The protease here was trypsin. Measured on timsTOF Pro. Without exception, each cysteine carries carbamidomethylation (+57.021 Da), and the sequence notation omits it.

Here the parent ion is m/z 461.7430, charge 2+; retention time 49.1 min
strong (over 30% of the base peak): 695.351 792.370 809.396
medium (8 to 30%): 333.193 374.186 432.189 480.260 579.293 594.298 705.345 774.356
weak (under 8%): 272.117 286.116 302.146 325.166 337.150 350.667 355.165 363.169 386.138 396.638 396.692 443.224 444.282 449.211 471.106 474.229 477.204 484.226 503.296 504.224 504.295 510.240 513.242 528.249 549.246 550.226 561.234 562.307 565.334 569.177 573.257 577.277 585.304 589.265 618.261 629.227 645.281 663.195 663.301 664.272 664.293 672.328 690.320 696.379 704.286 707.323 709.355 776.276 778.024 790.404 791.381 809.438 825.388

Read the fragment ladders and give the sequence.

For precursor m/z 461.7430 and charge 2+: neutral mass 921.471 Da.

y ladder from the C-terminus, baseline water + proton = 19.018:
y2 333.193: +314.175 = possibly K + W (order not shown)
y3 480.260: +147.067 = F
y4 594.298: +114.038 = N
y5 695.351: +101.053 = T
y6 809.396: +114.045 = N
Interval from the last y ion to the full peptide (MH+): 113.08 = L/I

So far the sequence reads LNTNF{314.175}, with masses in place of the unread parts. Any L could be I.

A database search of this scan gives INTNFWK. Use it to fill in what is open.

314.175: WK, 314.174 by calculation
The whole peptide comes to 921.471 Da, against 921.471 measured.

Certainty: 0.99
Ion assignments: y(6)+ at 809.396; y(5)+ at 695.351; y(6)-NH3+ at 792.370; y(3)+ at 480.260; y(4)+ at 594.298; y(2)+ at 333.193; TNF internal at 363.169; y(6)-H2O+ at 791.381; y(4)-NH3+ at 577.277; y(6)-NH3++ at 396.692; TNFW internal at 549.246; b(4)+ at 443.224